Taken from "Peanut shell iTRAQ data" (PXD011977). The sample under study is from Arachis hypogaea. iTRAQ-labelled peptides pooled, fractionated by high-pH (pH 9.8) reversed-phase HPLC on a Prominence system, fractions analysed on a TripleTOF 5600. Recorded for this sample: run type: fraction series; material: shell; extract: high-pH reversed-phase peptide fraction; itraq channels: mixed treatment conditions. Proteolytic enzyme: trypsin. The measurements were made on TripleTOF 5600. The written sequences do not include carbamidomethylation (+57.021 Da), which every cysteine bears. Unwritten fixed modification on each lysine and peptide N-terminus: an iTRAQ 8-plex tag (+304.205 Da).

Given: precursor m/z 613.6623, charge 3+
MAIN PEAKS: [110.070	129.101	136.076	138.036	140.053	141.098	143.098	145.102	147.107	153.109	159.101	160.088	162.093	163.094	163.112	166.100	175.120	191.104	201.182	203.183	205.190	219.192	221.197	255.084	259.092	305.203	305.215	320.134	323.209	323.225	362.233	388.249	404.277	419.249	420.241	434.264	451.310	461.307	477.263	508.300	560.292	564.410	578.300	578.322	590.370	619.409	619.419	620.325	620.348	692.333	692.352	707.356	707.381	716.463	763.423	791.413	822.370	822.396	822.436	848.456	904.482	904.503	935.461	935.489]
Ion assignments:
mz,ion
175.120,y1
620.325,y6
707.356,y7
822.396,y8
935.489,y9
578.300,b3
692.352,b5
791.413,b6
904.503,b7
560.292,b3-H2O
763.423,a6
305.215,cleaved tag
Suggested sequence: TGN(deam)GGVIIDSGTSVTR, 0.95
Modifications: deamidation on N3
Calculated monoisotopic mass: 1837.9688 Da
Precursor mass error: -2.0 ppm
Explained intensity: 22%
Bonds covered: 8 of 15
Measured neutral mass: 1837.965 Da
Residues whose order the peaks leave open: T1-N3, G11-T15